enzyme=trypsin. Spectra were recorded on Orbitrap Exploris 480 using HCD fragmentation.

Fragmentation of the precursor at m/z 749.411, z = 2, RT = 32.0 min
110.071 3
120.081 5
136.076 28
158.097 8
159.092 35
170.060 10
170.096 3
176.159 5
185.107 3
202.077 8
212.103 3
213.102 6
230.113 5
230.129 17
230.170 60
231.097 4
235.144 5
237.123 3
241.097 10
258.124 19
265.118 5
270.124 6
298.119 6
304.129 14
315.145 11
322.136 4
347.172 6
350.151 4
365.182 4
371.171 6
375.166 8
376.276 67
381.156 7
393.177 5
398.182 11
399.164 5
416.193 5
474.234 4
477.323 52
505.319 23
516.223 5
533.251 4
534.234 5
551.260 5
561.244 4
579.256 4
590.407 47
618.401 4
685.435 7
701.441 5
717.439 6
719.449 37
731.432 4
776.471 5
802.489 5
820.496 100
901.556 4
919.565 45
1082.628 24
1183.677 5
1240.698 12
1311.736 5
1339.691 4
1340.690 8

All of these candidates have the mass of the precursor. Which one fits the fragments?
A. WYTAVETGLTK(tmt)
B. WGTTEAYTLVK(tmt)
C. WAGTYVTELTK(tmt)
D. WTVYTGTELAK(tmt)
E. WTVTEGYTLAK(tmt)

C
In terms of matched b and y ions, the counts are 5 for A, 2 for B, 14 for C, 2 for D and 2 for E.

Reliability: 99%
Peak identities: immonium Y at 136.076; immonium W at 159.092; internal-AGT-H2O at 212.103; internal-AGT at 230.113; a2 at 230.129; cleaved tag at 230.170; internal-TE at 231.097; internal-TY-CO at 237.123; b2 at 258.124; internal-TY at 265.118; b3 at 315.145; y1 at 376.276; internal-AGTY at 393.177; b4-H2O at 398.182; b4 at 416.193; y2 at 477.323; a5 at 551.260; b5-H2O at 561.244; b5 at 579.256; y3 at 590.407; y4-H2O at 701.441; y4 at 719.449; y5-H2O at 802.489; y5 at 820.496; y6-H2O at 901.556; y6 at 919.565; y7 at 1082.628; y8 at 1183.677; y9 at 1240.698; y10 at 1311.736